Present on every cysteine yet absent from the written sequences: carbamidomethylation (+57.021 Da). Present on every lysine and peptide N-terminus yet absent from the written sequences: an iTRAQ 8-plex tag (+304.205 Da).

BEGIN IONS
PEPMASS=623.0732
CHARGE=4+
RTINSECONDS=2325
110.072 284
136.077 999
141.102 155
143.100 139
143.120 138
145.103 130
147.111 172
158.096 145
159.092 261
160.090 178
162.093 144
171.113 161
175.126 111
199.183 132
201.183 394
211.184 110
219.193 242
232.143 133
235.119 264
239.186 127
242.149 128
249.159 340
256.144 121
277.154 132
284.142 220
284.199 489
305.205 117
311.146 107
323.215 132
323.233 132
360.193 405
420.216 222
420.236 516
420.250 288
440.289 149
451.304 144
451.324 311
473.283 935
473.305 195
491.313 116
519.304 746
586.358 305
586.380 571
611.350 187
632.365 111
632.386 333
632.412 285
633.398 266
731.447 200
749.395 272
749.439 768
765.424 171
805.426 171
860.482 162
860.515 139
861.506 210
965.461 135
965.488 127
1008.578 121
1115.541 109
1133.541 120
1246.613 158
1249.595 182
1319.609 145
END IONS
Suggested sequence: DVLVEFYAPWCGHCK [0.99]
Calculated monoisotopic mass: 2488.2493 Da | Backbone bonds with an ion: 10 of 14 | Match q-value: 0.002 | Protein match: Protein disulfide isomerase-like 2-1 (PDIL2-1, Q75M08) | Position in protein: 168-182 | Organism: Oryza sativa | Neutral mass: 2488.264 Da | Order not fixed by the main ion series: F6-Y7, A8-W10, G12-H13
Peak identities:
* 451.324 = y1
* 611.350 = y2
* 805.426 = y4
* 965.461 = y5
* 1319.609 = y8
* 420.236 = b1
* 519.304 = b2
* 632.386 = b3
* 731.447 = b4
* 860.515 = b5
* 491.313 = a2
* 110.072 = imm H
* 136.077 = imm Y
* 159.092 = imm W

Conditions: Material from Oryza sativa was analysed. Proteins were cut into peptides with trypsin.